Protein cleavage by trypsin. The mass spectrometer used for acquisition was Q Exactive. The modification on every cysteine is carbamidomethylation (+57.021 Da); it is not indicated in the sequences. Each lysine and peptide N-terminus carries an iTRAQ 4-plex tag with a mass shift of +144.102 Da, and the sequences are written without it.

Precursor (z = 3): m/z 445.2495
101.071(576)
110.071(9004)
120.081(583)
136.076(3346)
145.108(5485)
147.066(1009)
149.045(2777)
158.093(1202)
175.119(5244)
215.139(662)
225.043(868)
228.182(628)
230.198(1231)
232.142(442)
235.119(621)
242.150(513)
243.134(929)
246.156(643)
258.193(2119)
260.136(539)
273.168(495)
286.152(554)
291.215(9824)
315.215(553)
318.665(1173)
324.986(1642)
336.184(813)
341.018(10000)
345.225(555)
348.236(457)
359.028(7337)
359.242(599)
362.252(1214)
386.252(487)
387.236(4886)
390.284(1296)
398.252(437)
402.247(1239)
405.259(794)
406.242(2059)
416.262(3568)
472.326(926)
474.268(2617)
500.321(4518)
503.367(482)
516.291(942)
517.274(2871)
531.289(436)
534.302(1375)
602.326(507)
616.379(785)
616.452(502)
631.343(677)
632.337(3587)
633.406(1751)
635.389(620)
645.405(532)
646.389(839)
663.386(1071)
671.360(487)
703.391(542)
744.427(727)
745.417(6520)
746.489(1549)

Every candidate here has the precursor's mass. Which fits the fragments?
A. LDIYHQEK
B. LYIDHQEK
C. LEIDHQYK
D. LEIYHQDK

Choice D, LEIYHQDK. Matched b and y ions per candidate: 2 for A, 2 for B, 4 for C and 9 for D.

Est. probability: 0.99
Peak annotations:
m/z 101.071: immonium Q
m/z 110.071: immonium H
m/z 136.076: immonium Y
m/z 145.108: cleaved tag
m/z 230.198: a1+
m/z 258.193: b1+
m/z 291.215: y1+
m/z 336.184: y4++
m/z 359.242: a2+
m/z 387.236: b2+
m/z 406.242: y2+
m/z 472.326: a3+
m/z 500.321: b3+
m/z 516.291: y3-H2O+
m/z 517.274: y3-NH3+
m/z 534.302: y3+
m/z 635.389: a4+
m/z 663.386: b4+
m/z 671.360: y4+